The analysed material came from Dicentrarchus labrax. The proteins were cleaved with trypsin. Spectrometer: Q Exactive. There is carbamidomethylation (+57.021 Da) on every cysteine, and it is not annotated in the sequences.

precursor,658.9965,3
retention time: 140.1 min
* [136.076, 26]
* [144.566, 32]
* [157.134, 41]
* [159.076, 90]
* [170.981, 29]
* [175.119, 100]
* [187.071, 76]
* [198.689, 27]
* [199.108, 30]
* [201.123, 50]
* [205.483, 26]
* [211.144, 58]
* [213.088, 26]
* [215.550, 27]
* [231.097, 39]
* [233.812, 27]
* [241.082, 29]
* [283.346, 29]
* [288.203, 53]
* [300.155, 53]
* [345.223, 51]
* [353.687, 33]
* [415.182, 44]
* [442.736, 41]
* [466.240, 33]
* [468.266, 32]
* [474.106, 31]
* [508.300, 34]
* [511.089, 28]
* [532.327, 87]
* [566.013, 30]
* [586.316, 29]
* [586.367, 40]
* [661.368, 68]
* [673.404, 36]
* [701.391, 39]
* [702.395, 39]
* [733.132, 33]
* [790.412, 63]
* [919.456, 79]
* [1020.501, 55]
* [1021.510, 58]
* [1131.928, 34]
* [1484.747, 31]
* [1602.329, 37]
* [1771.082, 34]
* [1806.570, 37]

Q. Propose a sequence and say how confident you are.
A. DALDLEGQLTEEEIMIR
Conf.: confident, 99%
Could also be: none in contention

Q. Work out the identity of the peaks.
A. a2 (159.076) | y1 (175.119) | b2 (187.071) | y2 (288.203) | b3 (300.155) | b4 (415.182) | y4 (532.327) | y5 (661.368) | y6 (790.412) | y7 (919.456) | y8 (1020.501) | y8 M+1 (1021.510)

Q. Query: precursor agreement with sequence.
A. Using the theoretical m/z of 658.9945, one obtains an error of +3.1 ppm.